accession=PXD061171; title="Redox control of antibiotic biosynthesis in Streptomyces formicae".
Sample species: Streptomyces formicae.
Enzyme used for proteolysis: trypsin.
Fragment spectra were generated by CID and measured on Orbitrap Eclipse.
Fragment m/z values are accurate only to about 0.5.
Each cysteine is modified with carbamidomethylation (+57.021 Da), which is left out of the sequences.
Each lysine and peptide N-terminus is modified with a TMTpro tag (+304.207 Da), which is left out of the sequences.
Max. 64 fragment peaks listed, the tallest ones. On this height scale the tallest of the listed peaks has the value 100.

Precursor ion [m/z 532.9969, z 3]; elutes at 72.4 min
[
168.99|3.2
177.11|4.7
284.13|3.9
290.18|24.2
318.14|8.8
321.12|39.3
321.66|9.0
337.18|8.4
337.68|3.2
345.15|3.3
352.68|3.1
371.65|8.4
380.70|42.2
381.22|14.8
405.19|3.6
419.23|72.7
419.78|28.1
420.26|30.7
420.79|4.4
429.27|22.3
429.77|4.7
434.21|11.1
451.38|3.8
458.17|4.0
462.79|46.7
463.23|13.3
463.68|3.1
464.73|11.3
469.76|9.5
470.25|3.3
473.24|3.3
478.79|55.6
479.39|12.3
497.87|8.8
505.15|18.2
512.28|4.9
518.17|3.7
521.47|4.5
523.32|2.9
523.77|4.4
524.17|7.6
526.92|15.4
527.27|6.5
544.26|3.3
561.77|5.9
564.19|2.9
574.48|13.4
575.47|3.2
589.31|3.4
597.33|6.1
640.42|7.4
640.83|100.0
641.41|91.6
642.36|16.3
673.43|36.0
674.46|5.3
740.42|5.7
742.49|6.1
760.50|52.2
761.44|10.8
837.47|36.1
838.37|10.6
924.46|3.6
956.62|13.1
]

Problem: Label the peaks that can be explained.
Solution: y3 +GLR (345.15), y4 +Q (473.24), y5 +A (544.26), y6 +P (641.41), y6++ (321.12), y7 +V (740.42), y8 +P (837.47), y8++ (419.23), y9 +S (924.46), y9++ (462.79), y10++ +V (512.28), b3 +LVG (574.48), b4 +V (673.43), b5 +S (760.50), b6++ +P (429.27), b7 +V (956.62), b7++ (478.79), b5-H2O (742.49), b7-H2O++ (469.76), b3 isotope (575.47), y6 isotope (642.36), b4 isotope (674.46), b5 isotope (761.44), y8 isotope (838.37)

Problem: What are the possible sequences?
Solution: LVGVSPVPAQGLR 99%

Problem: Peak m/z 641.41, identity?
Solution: At m/z 641.41 the ion is y6, which denotes the last 6 residues (PAQGLR), charge 1+.

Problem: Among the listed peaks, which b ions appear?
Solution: b3, b4, b5, b6 and b7.

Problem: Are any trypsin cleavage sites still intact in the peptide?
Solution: No missed cleavages.